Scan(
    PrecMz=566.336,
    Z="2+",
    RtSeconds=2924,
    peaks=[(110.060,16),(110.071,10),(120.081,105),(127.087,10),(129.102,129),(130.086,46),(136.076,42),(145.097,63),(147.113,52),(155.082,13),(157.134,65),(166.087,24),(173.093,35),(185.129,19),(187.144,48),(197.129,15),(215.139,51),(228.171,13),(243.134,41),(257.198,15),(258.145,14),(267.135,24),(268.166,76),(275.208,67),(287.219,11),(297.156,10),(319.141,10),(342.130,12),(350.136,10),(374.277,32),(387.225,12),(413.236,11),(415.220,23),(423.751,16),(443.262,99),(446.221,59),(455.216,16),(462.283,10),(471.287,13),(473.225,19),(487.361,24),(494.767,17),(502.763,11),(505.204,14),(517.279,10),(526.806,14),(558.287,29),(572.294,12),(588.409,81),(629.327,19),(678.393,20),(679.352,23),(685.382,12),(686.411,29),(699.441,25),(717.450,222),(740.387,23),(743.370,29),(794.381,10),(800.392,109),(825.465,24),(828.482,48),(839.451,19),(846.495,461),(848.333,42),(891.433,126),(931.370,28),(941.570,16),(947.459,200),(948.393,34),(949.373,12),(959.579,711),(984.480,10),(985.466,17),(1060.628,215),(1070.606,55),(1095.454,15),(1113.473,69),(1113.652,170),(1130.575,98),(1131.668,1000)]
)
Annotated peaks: 129.102 = y1-18, 130.086 = y1-17, 145.097 = a2, 147.113 = y1, 155.082 = b2-18, 173.093 = b2, 187.144 = internal TL-28, 197.129 = internal TL-18, 215.139 = internal TL, 228.171 = internal VK, 243.134 = internal LE, 257.198 = y2-18, 268.166 = b3-18, 275.208 = y2, 374.277 = y3, 387.225 = a4, 415.220 = b4, 423.751 = y7^2, 471.287 = y8-18^2, 473.225 = internal TLEE, 487.361 = y4, 588.409 = y5, 699.441 = y6-18, 717.450 = y6, 740.387 = b7-18, 828.482 = y7-18, 839.451 = b8-18, 846.495 = y7, 941.570 = y8-18, 959.579 = y8, 1060.628 = y9, 1131.668 = parent
Best hit: ATLEETLVKK, 99%
Molecular formula: C50H90N12O17
Theoretical neutral mass: 1130.6547 Da
Explained intensity: 66%
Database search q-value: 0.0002
Organism: Homo sapiens
Neutral mass: 1130.657 Da
Order taken from the database: none
Likely interfering peptide: AIFGNADPAQK (2+, m/z 566.29): 185.129 = b2, 443.262 = y4, 558.287 = y5, 629.327 = y6, 743.370 = y7, 800.392 = y8, 947.459 = y9

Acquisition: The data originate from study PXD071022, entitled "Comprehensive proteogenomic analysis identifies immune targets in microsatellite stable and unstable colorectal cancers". In terms of species, the sample is from Homo sapiens. HLA class I immunopeptidomics of primary colorectal tumours was combined with matched RNA-seq. The aim was to find tumour-associated and aberrantly expressed tumour-specific antigens, and to test whether microsatellite-stable tumours are antigen poor compared with microsatellite-unstable ones. Each tumour gave one immunoprecipitation, injected twice. Experimental condition: material: primary tumor tissue (colon); clinical group: colorectal adenocarcinoma; extract: HLA class I peptides (W6/32 immunoprecipitation). The analysis was done without digesting the sample with a protease. Tandem mass spectra were obtained on Orbitrap Ascend.